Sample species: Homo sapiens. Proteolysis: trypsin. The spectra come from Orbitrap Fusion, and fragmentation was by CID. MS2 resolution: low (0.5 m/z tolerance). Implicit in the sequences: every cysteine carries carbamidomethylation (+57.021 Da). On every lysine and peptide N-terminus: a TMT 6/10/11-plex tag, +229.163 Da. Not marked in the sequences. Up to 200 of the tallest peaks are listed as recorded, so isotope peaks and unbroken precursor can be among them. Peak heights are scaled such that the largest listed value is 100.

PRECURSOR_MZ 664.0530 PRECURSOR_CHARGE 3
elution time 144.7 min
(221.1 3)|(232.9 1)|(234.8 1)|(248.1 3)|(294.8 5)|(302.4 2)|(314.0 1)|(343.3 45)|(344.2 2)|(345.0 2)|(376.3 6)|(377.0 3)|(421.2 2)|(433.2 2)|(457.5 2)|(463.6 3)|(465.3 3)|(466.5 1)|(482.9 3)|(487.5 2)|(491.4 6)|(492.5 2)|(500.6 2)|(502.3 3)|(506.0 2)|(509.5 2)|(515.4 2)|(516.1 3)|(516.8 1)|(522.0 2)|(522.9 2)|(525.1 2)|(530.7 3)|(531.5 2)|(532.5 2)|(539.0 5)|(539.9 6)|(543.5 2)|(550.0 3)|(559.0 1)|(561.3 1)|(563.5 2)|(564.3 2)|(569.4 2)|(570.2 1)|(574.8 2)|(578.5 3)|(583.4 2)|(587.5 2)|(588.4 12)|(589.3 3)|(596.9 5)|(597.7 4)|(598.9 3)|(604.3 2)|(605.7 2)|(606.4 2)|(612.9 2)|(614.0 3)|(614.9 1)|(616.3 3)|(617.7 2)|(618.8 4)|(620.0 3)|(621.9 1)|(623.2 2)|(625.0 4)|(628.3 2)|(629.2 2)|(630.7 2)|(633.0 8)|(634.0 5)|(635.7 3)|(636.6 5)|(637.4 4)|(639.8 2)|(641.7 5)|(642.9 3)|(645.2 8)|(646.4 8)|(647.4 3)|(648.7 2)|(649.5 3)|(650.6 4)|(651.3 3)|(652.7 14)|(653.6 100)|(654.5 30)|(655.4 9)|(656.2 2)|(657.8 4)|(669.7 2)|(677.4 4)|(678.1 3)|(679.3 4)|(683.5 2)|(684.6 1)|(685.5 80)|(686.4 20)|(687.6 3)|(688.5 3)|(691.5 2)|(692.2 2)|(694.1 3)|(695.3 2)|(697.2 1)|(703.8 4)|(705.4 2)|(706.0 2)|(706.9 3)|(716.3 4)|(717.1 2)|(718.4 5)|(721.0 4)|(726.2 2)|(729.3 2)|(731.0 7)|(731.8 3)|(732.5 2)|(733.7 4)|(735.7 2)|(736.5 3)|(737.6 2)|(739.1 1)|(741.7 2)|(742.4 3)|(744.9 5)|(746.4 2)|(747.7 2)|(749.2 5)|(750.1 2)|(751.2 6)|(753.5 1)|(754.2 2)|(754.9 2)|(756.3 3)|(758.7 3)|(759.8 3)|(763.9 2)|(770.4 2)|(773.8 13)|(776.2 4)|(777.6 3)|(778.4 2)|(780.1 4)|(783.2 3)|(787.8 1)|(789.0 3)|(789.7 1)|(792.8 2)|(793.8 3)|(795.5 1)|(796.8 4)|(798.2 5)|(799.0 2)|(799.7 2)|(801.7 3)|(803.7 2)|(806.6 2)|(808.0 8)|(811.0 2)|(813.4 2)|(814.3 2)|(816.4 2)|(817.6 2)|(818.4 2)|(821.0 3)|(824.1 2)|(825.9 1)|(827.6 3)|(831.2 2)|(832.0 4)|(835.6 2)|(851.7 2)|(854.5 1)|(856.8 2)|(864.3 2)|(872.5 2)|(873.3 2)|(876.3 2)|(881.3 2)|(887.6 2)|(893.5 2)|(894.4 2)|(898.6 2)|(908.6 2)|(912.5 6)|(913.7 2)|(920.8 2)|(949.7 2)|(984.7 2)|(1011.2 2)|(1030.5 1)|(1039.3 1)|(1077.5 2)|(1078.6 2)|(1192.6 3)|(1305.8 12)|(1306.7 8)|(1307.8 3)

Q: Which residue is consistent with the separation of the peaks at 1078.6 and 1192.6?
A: That is a gap of 114.0, so it matches asparagine (N) (residue mass 114.0).

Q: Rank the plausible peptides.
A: FALVLSSMNLPPDK
ID confidence: 99%

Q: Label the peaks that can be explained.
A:
343.3 → y4++
376.3 → y1
491.4 → y2
492.5 → y2 isotope
588.4 → y3
589.3 → y3 isotope
653.6 → b10++
685.5 → y4
686.4 → y4 isotope
773.8 → b5
912.5 → y6
913.7 → y6 isotope
1078.6 → b8
1192.6 → b9
1305.8 → b10
1306.7 → b10 isotope

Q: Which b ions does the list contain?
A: b5, b8, b9 and b10.

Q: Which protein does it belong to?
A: Formin-like protein 3 (FMNL3, Q8IVF7), residues 38 to 51.